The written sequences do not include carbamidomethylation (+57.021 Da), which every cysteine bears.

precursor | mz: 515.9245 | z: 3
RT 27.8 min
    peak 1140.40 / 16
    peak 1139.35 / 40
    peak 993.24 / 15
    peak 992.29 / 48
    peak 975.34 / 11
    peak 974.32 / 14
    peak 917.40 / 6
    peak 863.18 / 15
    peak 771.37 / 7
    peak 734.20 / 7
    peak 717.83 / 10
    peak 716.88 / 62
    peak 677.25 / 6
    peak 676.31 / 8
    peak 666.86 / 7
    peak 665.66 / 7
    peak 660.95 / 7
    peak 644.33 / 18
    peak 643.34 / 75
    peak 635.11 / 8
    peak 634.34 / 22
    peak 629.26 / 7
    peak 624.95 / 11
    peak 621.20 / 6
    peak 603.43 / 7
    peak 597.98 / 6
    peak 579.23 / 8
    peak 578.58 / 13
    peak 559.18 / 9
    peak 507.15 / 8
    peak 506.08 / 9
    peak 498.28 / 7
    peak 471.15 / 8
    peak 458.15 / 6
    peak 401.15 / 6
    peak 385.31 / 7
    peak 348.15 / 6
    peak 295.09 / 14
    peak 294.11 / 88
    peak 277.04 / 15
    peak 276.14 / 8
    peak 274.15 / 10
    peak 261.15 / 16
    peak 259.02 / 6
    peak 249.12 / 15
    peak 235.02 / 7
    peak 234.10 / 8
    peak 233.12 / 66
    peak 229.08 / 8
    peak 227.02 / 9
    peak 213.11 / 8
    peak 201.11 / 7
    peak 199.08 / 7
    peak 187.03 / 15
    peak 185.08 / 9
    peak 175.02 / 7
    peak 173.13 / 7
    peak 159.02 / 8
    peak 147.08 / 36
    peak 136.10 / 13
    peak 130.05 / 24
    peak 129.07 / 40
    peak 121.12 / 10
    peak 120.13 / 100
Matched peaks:
| m/z | ion |
|---|---|
| 147.08 | y1 +K |
| 294.11 | y2 +F |
| 643.34 | y5 +FSD |
| 578.58 | y9²⁺ |
| 716.88 | y11²⁺ +FE |
| 261.15 | b2 +LF |
| 129.07 | y1-H2O |
| 276.14 | y2-H2O |
| 634.34 | y10-H2O²⁺ |
| 233.12 | a2 |
| 120.13 | imm F |
| 644.33 | y5 iso1 |
Sequence: LFEELDRFSDFK
Match probability: 0.99
PTMs: none
Formula: C72H104N16O22
Calculated monoisotopic mass: 1544.7511 Da
Share of listed intensity explained: 50%
Cleavages seen: 6 of 11
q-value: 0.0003

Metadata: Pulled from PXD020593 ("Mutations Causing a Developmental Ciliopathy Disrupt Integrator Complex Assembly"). Organisms in this study: Drosophila melanogaster and Homo sapiens. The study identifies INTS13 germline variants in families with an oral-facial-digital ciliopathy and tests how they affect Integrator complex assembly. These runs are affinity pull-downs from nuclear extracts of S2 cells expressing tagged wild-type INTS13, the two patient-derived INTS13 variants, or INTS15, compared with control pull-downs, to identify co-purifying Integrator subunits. Experimental condition: strain: S2. Protease: trypsin. Note that the instrument was Orbitrap Fusion. Low-resolution MS/MS; allow 0.5 m/z on fragment masses.